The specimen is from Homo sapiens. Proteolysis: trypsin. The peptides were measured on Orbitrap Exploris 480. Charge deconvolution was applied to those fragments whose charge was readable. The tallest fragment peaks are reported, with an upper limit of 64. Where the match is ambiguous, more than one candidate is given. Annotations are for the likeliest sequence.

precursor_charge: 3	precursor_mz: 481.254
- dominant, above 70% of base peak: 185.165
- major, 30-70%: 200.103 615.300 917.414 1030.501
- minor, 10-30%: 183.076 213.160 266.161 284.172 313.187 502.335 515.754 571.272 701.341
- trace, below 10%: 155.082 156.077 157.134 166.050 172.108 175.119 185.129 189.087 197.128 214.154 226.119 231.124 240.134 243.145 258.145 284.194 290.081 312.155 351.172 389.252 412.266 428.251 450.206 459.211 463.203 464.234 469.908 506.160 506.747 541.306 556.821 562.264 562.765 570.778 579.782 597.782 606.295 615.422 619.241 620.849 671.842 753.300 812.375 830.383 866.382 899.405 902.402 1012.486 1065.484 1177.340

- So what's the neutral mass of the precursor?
  Neutral mass: 1440.740 Da; formula: (m/z − 1.00728) × 3.

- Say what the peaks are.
  - y2 +HK, 284.172
- y3 +K, 412.266
- y4 +E, 541.306
- y5 +C[+57.0215], 701.341
- y5++, 351.172
- y6 +E, 830.383
- y7 +S, 917.414
- y7++, 459.211
- y8++ +L, 515.754
- y9++ +Q, 579.782
- y10++ +A, 615.300
- y11++ +I, 671.842
- b2 +VI, 213.160
- b3 +A, 284.194
- y2-H2O, 266.161
- y6-H2O, 812.375
- y7-H2O, 899.405
- y7-H2O++, 450.206
- y8-H2O++, 506.747
- y9-H2O++, 570.778
- y10-H2O++, 606.295
- a2, 185.165
- int(IA-CO), 157.134
- int(AQ-CO), 172.108
- int(IA), 185.129
- int(AQ), 200.103
- int(EK-H2O), 240.134
- int(EK), 258.145
- int(EC[+57.0215]), 290.081
- int(IAQ), 313.187

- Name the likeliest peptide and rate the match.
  {"VIAQLSEC[+57.0215]EKHK": "99%"}